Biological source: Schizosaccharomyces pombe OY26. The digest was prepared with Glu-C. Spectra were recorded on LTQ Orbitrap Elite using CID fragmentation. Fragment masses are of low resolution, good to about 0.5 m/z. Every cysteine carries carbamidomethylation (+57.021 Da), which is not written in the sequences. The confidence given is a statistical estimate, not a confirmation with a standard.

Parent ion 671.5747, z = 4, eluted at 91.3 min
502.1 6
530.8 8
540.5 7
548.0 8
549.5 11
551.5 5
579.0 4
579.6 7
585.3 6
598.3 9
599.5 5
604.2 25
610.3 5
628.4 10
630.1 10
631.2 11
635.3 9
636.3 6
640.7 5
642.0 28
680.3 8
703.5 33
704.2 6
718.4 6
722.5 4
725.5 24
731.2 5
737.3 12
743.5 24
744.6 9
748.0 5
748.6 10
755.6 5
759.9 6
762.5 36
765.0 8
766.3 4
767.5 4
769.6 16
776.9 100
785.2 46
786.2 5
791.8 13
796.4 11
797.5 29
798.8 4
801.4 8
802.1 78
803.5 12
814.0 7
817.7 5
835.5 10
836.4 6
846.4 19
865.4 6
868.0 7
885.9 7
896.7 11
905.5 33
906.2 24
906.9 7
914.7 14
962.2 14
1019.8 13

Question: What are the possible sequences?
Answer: [Acetyl]-SKSIGIDLGTTYSCVGHFSNNRVE
Estimated confidence: firm, 98%

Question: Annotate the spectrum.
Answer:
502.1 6 unassigned
530.8 8 unassigned
540.5 7 unassigned
548.0 8 unassigned
549.5 11 unassigned
551.5 5 unassigned
579.0 4 unassigned
579.6 7 unassigned
585.3 6 unassigned
598.3 9 unassigned
599.5 5 unassigned
604.2 25 unassigned
610.3 5 unassigned
628.4 10 b(6)+
630.1 10 unassigned
631.2 11 y(5)+ or b(12)-H2O++
635.3 9 unassigned
636.3 6 unassigned
640.7 5 unassigned
642.0 28 unassigned
680.3 8 unassigned
703.5 33 y(12)++
704.2 6 unassigned
718.4 6 y(6)+
722.5 4 unassigned
725.5 24 unassigned
731.2 5 unassigned
737.3 12 unassigned
743.5 24 b(7)+
744.6 9 b(7)+ isotope
748.0 5 unassigned
748.6 10 unassigned
755.6 5 unassigned
759.9 6 unassigned
762.5 36 unassigned
765.0 8 unassigned
766.3 4 unassigned
767.5 4 unassigned
769.6 16 unassigned
776.9 100 unassigned
785.2 46 y(13)++
786.2 5 unassigned
791.8 13 unassigned
796.4 11 unassigned
797.5 29 unassigned
798.8 4 unassigned
801.4 8 unassigned
802.1 78 unassigned
803.5 12 unassigned
814.0 7 unassigned
817.7 5 unassigned
835.5 10 y(14)++
836.4 6 unassigned
846.4 19 unassigned
865.4 6 y(7)+
868.0 7 unassigned
885.9 7 y(15)++
896.7 11 unassigned
905.5 33 y(16)-H2O++
906.2 24 unassigned
906.9 7 unassigned
914.7 14 y(16)++
962.2 14 unassigned
1019.8 13 unassigned

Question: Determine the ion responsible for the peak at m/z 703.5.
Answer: That peak, m/z 703.5, is y(12)++: the last 12 residues (SCVGHFSNNRVE), charge 2+.

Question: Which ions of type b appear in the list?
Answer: b6 and b7.

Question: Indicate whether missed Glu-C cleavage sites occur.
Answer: Count: 0.

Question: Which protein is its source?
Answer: Probable heat shock protein ssa1 (ssa1, Q10265), residues 2 to 25; the same sequence is also encoded elsewhere (other genes: 1).